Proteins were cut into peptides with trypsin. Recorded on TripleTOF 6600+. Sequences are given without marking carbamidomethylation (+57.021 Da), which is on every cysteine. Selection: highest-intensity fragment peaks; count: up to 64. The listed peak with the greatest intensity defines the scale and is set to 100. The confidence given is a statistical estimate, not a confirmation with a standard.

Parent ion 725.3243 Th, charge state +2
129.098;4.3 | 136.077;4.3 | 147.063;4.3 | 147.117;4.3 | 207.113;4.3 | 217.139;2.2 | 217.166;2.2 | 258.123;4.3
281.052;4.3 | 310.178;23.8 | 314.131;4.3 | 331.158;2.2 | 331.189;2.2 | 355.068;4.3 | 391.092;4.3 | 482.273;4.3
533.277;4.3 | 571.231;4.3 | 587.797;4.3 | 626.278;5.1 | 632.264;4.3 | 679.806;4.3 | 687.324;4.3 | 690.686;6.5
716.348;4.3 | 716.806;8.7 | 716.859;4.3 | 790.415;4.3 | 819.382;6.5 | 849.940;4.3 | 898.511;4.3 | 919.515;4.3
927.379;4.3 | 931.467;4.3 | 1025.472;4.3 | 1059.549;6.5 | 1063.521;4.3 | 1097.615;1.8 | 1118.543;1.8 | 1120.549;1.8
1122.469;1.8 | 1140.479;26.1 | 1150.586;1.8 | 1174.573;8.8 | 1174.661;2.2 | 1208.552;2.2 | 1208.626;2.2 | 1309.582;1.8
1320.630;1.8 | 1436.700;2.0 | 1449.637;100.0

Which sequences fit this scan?
CDDKIMYVDYK [0.99]

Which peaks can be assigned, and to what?
- 136.077: Imm-Y
- 310.178: y2
- 391.092: b3
- 587.797: y9++
- 632.264: b5
- 687.324: y5
- 716.806: parent-NH3++
- 931.467: y7
- 1059.549: y8
- 1122.469: b9-H2O
- 1140.479: b9
- 1174.573: y9
- 1449.637: parent

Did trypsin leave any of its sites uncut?
The missed-cleavage count is 1, with no cut after K4.

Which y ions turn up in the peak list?
y2, y5, y7, y8 and y9.

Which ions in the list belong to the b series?
b3, b5 and b9.

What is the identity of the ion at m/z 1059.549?
mz=1059.549; ion=y8; description=the last 8 residues (KIMYVDYK), charge 1+